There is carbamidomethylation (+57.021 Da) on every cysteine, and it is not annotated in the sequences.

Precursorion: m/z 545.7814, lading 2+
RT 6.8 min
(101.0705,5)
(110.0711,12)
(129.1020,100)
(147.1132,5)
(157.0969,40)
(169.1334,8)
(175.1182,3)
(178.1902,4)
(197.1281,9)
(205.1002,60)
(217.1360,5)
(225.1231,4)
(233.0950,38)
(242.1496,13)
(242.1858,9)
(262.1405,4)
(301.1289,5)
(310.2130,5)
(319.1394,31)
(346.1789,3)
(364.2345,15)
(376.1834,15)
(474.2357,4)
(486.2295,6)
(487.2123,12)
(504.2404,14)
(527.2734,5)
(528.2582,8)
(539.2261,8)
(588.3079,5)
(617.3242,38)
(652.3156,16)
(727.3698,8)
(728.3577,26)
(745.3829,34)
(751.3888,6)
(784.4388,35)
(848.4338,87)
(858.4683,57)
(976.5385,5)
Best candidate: TMIQLQNDK (99%)
Modified residues: none | Molecular formula: C45H79N13O16S | Monoisotopic mass: 1089.5488 Da | Backbone bonds with an ion: 7 of 8 | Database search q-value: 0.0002 | Neutral mass: 1089.548 Da
Identified fragments:
ion	m/z
y1	147.1132
y2	262.1405
y3	376.1834
y4	504.2404
y5	617.3242
y6	745.3829
y7	858.4683
b2	233.0950
b3	346.1789
b4	474.2357
y1-H2O	129.1020
y4-H2O	486.2295
y4-NH3	487.2123
y6-H2O	727.3698
y6-NH3	728.3577
a2	205.1002
internal IQ	242.1496
imm(Q)	101.0705

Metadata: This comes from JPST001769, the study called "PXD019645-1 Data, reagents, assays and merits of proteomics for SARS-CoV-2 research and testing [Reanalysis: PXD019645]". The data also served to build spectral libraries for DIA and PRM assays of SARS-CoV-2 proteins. For digestion, trypsin was used. Instrument used: Orbitrap Fusion Lumos.